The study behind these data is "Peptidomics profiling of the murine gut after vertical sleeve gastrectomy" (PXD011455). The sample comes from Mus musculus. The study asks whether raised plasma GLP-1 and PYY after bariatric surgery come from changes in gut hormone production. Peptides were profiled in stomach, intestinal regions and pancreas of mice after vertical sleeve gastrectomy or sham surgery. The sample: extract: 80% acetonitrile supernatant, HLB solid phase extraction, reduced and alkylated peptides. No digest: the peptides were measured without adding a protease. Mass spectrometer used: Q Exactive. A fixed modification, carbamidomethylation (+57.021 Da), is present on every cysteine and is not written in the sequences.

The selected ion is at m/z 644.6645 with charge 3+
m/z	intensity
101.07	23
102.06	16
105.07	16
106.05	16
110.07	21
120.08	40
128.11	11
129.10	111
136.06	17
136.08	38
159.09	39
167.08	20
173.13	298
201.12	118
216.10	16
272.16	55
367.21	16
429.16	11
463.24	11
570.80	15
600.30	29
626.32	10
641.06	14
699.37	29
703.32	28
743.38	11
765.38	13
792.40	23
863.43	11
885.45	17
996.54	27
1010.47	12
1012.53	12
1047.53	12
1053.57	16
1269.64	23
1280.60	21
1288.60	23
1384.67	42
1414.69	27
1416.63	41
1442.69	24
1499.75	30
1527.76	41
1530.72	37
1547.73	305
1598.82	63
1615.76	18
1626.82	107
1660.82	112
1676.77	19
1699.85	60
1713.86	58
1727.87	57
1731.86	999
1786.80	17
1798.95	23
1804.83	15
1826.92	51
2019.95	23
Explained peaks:
y1 +S: 106.05
y7: 792.40
y8 +A: 863.43
y10 +PS: 1047.53
y14: 1547.73
y15 +L: 1660.82
y16 +A: 1731.86
b2 +TV: 201.12
b3 +A: 272.16
b8: 885.45
b11(2+) +PSA: 570.80
b16: 1727.87
b17 +V: 1826.92
y14-NH3: 1530.72
y14-H2O(2+): 765.38
y16-H2O: 1713.86
a2: 173.13
int(SAG): 216.10
Call: TVALPRSCPSAGTRCLVS - probable, 90%
Elemental formula: C79H138N26O26S2
Theoretical neutral mass: 1930.9717 Da
Backbone bonds with an ion: 8 of 17
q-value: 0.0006